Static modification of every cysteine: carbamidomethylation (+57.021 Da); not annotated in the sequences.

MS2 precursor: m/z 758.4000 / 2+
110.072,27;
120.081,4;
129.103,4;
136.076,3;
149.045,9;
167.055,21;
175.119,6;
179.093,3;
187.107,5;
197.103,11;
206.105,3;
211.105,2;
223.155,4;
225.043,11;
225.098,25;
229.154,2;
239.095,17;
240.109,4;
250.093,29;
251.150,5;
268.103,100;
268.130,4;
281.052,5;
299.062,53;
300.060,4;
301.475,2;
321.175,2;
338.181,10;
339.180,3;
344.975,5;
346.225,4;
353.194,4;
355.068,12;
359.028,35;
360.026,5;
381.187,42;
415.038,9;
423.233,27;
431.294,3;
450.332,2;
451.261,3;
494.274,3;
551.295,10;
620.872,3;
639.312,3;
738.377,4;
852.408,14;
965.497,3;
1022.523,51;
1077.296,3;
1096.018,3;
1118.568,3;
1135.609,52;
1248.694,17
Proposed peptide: (carb)-SHLLGINVTDFTR 0.99
Mods: carbamylation on the N-terminus; Elemental formula: C66H106N20O21; Calculated mass: 1514.7841 Da; Precursor mass error: +0.9 ppm; Matched intensity: 59%; Observed mass: 1514.785 Da; Residues whose order the peaks leave open: S1-H2, T9-D10, F11-T12
Explained peaks:
m/z 268.10: b2
m/z 1135.61: y10
m/z 1022.52: y9
m/z 381.19: b3
m/z 250.09: b2-H2O
m/z 423.23: y3
m/z 110.07: imm H
m/z 1248.69: y11
m/z 852.41: y7
m/z 551.30: b5
m/z 175.12: y1
m/z 251.15: internal-HL
m/z 120.08: imm F
m/z 738.38: y6
m/z 223.16: internal-HL-CO
m/z 240.11: a2
m/z 353.19: a3
m/z 1118.57: y10-NH3
m/z 494.27: b4
m/z 639.31: y5
m/z 965.50: y8

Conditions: The sample derives from Homo sapiens. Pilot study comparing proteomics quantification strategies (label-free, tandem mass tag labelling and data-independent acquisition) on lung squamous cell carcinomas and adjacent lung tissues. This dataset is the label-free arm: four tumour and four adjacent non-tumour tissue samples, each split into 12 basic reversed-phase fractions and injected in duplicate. The sample: material: lung tissue; clinical group: lung squamous cell carcinoma tumor; method: label-free LC-MS/MS, Q Exactive, basic reversed-phase fractionation; fraction: bRPLC fraction 09. MS2 fragmentation method: HCD.